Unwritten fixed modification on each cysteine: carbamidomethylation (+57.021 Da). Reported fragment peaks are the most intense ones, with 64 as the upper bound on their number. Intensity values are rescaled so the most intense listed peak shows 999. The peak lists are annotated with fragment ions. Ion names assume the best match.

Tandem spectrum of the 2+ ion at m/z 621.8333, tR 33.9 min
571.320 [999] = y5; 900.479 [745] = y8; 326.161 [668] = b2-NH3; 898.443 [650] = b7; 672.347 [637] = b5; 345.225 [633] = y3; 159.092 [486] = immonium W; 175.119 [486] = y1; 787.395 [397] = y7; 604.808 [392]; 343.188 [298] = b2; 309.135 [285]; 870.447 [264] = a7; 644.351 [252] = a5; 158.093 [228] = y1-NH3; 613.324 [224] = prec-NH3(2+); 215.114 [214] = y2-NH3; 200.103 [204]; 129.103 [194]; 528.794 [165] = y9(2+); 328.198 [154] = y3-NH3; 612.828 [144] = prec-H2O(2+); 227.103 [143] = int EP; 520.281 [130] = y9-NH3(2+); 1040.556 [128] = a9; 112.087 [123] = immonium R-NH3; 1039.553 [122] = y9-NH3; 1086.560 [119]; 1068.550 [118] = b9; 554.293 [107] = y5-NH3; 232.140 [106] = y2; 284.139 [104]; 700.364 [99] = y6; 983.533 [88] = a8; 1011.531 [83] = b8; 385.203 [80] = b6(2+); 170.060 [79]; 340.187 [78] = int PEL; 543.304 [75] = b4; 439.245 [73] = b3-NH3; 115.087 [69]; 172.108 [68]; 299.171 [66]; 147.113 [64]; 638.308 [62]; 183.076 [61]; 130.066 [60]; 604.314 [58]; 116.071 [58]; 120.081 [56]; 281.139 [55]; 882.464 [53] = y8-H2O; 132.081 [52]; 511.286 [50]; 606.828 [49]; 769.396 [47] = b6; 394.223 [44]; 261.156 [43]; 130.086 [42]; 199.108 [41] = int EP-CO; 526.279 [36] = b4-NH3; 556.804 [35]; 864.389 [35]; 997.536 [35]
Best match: WRLSEPELGR, 99%
Calculated mass: 1241.6517 Da
Precursor error: +0.3 ppm
Share of listed intensity explained: 79%
Measured neutral mass: 1241.652 Da
Order not shown by the fragments: none

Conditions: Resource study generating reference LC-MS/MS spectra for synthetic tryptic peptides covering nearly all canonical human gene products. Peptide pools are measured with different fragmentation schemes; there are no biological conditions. Conditions of this sample: run type: standard. Frag. method: HCD. The sample consists of synthetic peptides.